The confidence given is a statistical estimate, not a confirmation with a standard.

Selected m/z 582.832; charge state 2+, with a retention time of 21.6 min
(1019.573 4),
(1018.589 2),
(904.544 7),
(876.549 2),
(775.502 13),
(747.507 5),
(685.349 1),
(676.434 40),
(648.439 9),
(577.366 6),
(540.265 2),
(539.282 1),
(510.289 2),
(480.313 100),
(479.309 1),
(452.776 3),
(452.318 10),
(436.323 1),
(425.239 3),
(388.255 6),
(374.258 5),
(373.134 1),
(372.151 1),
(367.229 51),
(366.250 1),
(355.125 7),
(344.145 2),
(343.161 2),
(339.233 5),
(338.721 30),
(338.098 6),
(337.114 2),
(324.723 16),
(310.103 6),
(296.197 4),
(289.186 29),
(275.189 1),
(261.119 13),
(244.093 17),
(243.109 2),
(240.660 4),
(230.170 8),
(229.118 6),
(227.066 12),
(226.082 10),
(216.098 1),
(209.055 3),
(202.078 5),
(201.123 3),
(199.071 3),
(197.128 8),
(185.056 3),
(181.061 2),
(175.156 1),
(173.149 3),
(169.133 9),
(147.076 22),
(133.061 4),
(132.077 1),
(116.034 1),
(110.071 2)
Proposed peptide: [TMT6plex]-HIPVVENQ
Confidence: high
Intensity explained: 74%
Backbone bonds with an ion: 7 of 7
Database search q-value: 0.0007
Source protein: CBS domain-containing protein (EU348_01205, A0A411DHM5)
Order taken from the database: none
Fragment annotation: 110.071 immonium H, 147.076 y1, 169.133 internal PV-CO, 197.128 internal PV, 201.123 internal VE-CO, 229.118 internal VE, 230.170 cleaved tag, 243.109 y2-H2O, 244.093 y2-NH3, 261.119 y2, 296.197 internal PVV, 338.721 b4++, 339.233 a1, 343.161 internal VEN, 367.229 b1, 372.151 y3-H2O, 373.134 y3-NH3, 388.255 b5++, 425.239 internal PVVE, 452.318 a2, 452.776 b6++, 480.313 b2, 539.282 internal PVVEN, 577.366 b3, 648.439 a4, 676.434 b4, 685.349 y6, 747.507 a5, 775.502 b5, 876.549 a6, 904.544 b6, 1018.589 b7

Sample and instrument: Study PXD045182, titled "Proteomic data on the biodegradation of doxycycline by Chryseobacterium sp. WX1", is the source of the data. Organism of origin: Chryseobacterium sp. P567. Experimental condition: strain: WX1; material: cells; time: 24 h; medium: doxycycline degradation medium. The proteins had been digested by trypsin. Acquired on Orbitrap Exploris 480 with HCD.